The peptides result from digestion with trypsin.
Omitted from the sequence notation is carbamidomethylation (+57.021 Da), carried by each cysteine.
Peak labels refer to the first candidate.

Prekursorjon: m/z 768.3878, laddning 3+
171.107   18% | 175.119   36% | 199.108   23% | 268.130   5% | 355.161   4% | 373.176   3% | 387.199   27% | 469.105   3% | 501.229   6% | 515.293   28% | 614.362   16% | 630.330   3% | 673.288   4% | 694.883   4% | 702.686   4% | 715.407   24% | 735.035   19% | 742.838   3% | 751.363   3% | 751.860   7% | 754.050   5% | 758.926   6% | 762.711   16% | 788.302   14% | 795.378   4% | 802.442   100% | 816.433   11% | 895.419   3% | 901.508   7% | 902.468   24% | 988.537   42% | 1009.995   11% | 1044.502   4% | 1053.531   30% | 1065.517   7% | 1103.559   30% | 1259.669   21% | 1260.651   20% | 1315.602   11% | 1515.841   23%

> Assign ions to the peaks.
175.119: y1, 387.199: y3, 515.293: y4, 614.362: y5, 715.407: y6, 802.442: y7, 901.508: y8, 988.537: y9, 1103.559: y10, 1259.669: y12, 630.330: y12++, 1515.841: y14, 199.108: b2, 373.176: b4, 501.229: b5, 673.288: b7, 788.302: b8, 1044.502: b10, 1315.602: b13, 751.363: b15++, 268.130: b3-H2O, 355.161: b4-H2O, 742.838: b15-NH3++, 762.711: p-NH3+++

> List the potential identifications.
{"TPSSQGDDKKGVDSVSTVKPDR": "99%"}

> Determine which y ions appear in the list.
y1, y3, y4, y5, y6, y7, y8, y9, y10, y12 and y14.

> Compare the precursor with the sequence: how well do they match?
With a calculated m/z of 768.3873, the error comes to +0.6 ppm.

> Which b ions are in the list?
b2, b4, b5, b7, b8, b10, b13 and b15.

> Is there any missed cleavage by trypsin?
It contains 2, located after K9 and K10.